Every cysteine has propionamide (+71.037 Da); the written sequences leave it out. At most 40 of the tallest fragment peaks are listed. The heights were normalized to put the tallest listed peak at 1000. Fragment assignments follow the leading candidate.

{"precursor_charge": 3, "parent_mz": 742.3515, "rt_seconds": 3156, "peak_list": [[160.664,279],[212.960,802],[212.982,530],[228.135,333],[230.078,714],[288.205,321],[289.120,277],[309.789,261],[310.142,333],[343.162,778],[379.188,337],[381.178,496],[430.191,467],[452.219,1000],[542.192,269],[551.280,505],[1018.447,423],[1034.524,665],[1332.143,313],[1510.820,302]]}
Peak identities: 452.219 (y4), 343.162 (b3), 230.078 (b2), 1034.524 (y10), 551.280 (y5), 381.178 (y3), 430.191 (b4), 228.135 (internal NI), 310.142 (y2)
Peptide candidates:
  NDLSPTTVM[Oxidation]SEGAQNIVAAM[Dioxidation]K (prob. 40%)
  anything else (prob. 60%)

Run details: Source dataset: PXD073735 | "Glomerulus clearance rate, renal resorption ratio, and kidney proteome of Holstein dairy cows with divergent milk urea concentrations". The sample material stems from Bos taurus. Conditions of this sample: strain: German Holstein; material: kidney cortex and medulla; medium: total mixed ration, 15% crude protein. The peptides come from proteins digested with trypsin. Data were collected on Q Exactive HF.